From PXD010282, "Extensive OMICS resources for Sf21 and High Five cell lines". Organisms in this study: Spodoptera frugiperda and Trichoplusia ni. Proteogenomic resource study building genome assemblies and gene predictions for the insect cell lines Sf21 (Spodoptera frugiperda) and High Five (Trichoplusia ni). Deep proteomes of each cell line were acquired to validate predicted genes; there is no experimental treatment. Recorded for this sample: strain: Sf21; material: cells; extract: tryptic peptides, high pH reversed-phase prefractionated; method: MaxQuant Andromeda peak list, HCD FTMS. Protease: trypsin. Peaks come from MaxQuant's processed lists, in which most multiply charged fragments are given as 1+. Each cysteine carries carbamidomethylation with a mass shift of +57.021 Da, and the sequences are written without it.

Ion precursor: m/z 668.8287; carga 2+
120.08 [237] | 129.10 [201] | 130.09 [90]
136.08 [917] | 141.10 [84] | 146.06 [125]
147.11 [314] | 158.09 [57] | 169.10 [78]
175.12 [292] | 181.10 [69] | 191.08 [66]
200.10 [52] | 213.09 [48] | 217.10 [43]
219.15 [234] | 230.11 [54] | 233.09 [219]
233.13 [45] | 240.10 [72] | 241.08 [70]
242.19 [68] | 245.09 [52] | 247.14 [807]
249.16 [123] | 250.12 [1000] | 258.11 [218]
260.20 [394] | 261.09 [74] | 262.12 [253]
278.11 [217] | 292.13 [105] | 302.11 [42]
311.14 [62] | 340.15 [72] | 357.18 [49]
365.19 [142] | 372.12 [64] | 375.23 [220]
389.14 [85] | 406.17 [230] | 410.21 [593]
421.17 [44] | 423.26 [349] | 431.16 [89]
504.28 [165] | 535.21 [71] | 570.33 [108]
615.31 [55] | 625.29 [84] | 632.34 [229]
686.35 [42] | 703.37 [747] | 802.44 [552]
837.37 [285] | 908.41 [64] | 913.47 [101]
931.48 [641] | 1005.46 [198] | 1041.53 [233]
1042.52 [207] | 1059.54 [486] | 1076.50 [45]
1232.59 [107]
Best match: NYQEVAQESLR
P(correct): 0.99
Molecular formula: C56H89N17O21
Bond coverage: 8 of 10
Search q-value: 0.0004
Stretches of unproven order: N1-Y2, S9-L10
Fragment assignments:
- y1 +R, 175.12
- y3 +SL, 375.23
- y4 +E, 504.28
- y5 +Q, 632.34
- y6 +A, 703.37
- y7 +V, 802.44
- y8 +E, 931.48
- y9 +Q, 1059.54
- b2 +NY, 278.11
- b3 +Q, 406.17
- b4 +E, 535.21
- y1-NH3, 158.09
- y5-NH3, 615.31
- y6-NH3, 686.35
- y8-H2O, 913.47
- y9-H2O, 1041.53
- y9-NH3, 1042.52
- b2-NH3, 261.09
- b3-NH3, 389.14
- a2, 250.12
- int. AQ, 200.10
- int. QE-CO, 230.11
- int. QE-H2O, 240.10
- int. QE, 258.11
- int. YQ, 292.13
- int. QEV, 357.18
- int. YQE, 421.17
- immonium Y, 136.08